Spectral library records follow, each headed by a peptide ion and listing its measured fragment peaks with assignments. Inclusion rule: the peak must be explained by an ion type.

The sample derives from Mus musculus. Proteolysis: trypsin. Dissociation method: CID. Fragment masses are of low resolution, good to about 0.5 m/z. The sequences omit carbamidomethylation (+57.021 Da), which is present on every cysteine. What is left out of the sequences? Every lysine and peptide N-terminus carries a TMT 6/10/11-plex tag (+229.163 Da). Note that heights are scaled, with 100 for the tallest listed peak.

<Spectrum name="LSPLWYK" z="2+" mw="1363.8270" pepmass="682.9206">
<mzs>315.2 343.2 376.2 402.1 430.2 539.2 640.4 673.8 725.2 826.3 838.4 935.5 989.3 1022.3 1023.4</mzs>
<intensities>18.1 37.2 32.0 15.5 54.0 38.8 31.1 44.3 24.8 22.3 6.1 100.0 15.3 65.7 12.5</intensities>
<ann>"a1" "b1" "y1" "a2" "b2" "y2" "b4" "precursor-H2O++" "y3" "b5" "y4" "y5" "b6" "y6" "y6 isotope"</ann>
</Spectrum>
Confidence: 0.99